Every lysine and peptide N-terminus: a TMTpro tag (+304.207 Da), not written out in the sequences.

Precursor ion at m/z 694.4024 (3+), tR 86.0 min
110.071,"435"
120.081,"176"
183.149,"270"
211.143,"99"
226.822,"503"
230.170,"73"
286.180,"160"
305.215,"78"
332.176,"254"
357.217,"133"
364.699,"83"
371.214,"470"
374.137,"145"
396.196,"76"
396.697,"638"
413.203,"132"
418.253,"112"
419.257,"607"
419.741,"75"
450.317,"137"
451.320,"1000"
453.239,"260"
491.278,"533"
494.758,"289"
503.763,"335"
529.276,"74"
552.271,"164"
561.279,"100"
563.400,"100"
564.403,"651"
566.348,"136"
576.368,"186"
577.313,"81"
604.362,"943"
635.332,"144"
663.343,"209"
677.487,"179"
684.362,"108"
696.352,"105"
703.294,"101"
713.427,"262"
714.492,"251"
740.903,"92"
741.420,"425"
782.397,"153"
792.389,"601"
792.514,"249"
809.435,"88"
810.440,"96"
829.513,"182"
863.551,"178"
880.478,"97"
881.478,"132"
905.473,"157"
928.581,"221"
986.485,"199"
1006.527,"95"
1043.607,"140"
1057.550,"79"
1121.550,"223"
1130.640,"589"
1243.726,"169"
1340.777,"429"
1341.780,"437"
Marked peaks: imm. H (110.07) | cleaved tag (305.22) | b4++ (371.21) | PLSD internal (413.20) | b5++ (419.74) | b2 (491.28) | a3 (576.37) | b8++ (577.31) | b3 (604.36) | b10++ (684.36) | a4 (713.43) | y6 (714.49) | b11++ (740.90) | b4 (741.42) | y7 (829.51) | y8 (928.58) | y9 (1043.61) | y10 (1130.64) | y11 (1243.73) | y12 (1340.78) | y12 M+1 (1341.78)
Best hit: GELHPLSDVDLLILSR
Estimated confidence: firm
Close rivals: none found
Mods: only the fixed ones | Chemical formula: C87[13C]7H158N22[15N]2O28 | Mass error: +0.0 ppm | Bond coverage: 10 of 15 | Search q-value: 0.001 | Neutral mass: 2080.185 Da
Probably mixed in: NPM[+15.9949]ELTDVADLLK, charge 3, m/z 695.06; its peaks: y1 (451.32) | y2 (564.40) | b3 (663.34) | y3 (677.49) | b4 (792.39) | y4 (792.51) | y5 (863.55) | b5 (905.47) | b6 (1006.53) | b7 (1121.55)

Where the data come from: The protein sample was treated with trypsin for digestion. What were the spectra measured on? Orbitrap Fusion Lumos.